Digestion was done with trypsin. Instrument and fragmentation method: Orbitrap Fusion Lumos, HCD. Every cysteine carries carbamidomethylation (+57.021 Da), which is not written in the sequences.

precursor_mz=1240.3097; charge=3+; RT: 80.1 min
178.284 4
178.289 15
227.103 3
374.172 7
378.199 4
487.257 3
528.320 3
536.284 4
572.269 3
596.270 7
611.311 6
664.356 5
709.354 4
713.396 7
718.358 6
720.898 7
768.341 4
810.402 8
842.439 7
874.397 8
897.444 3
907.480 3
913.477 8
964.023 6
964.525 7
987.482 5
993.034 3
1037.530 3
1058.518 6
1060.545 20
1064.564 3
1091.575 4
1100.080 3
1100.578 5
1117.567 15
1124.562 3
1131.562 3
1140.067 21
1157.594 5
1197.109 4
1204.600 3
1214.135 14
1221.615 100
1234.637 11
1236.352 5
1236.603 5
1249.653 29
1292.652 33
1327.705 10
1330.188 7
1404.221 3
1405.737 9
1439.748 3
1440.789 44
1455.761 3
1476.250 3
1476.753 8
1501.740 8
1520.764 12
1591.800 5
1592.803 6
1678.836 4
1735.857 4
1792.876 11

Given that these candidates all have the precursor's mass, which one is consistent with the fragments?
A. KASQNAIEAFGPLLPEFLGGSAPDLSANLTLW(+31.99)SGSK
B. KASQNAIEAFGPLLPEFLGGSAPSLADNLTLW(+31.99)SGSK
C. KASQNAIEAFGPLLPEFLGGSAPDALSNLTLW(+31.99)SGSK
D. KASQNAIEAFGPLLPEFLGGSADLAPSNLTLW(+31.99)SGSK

KASQNAIEAFGPLLPEFLGGSADLAPSNLTLW(+31.99)SGSK (D).

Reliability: 0.90
Peak annotations:
y4	378.199
y5	596.270
y6	709.354
y7	810.402
y9	1037.530
y10	1124.562
y11	1221.615
y11^2	611.311
y12	1292.652
y13	1405.737
y14	1520.764
y15	1591.800
y16	1678.836
y17	1735.857
y18	1792.876
y22^2	1140.067
y26^2	1330.188
b7	713.396
b8	842.439
b9	913.477
b10	1060.545
b11	1117.567
b13	1327.705
b13^2	664.356
b14	1440.789
b14^2	720.898
b17^2	907.480
b18^2	964.023
b21^2	1064.564
b22^2	1100.080
b23^2	1157.594
b24^2	1214.135
b25^2	1249.653
y22-17^2	1131.562
b22-17^2	1091.575
parent-17^3	1234.637
internal PE	227.103
internal PEF	374.172
internal LPEF	487.257
b18^2 iso1	964.525
b22^2 iso1	1100.578
y15 iso1	1592.803